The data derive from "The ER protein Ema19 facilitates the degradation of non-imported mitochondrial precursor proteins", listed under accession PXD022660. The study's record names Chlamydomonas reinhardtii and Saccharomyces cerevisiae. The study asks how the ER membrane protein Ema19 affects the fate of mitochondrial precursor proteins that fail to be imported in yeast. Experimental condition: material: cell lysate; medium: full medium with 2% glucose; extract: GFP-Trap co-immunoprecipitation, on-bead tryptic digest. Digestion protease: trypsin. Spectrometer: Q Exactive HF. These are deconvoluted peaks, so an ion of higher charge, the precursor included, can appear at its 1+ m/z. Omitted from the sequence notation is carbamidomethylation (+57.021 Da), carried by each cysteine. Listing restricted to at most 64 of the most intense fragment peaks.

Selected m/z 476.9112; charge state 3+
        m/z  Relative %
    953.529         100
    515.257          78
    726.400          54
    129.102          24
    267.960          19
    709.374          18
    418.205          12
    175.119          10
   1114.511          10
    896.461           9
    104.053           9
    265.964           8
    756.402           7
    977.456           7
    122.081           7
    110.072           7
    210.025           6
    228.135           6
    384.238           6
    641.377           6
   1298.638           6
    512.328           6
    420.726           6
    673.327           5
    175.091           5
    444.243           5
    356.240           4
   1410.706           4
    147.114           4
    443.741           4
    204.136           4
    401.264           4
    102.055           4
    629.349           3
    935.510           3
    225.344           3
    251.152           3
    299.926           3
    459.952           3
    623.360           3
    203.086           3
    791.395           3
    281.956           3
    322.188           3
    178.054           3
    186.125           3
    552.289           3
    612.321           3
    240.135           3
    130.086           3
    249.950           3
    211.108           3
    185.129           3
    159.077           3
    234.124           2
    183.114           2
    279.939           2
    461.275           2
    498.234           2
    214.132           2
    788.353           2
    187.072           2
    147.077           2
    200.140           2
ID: GRGIKEDGTPGGER
Match probability: 99%
Modifications: none
Theoretical neutral mass: 1427.7117 Da
Precursor mass error: +0.0 ppm
Intensity explained: 29%
Cleavages seen: 8 of 13
Protein: Glutamine--tRNA ligase (GLN4, P13188)
Location: 356-369
Species: Saccharomyces cerevisiae
Residues whose order the peaks leave open: G1-R2, G3-I4, G8-T9, G11-E13
Marked peaks:
* 102.055 = E immonium
* 175.119 = y1
* 214.132 = b2
* 356.240 = a4
* 384.238 = b4
* 418.205 = y4
* 498.234 = y5-NH3
* 512.328 = b5
* 515.257 = y5
* 623.360 = b6-H2O
* 641.377 = b6
* 673.327 = y7
* 756.402 = b7
* 788.353 = y8
* 896.461 = b9-H2O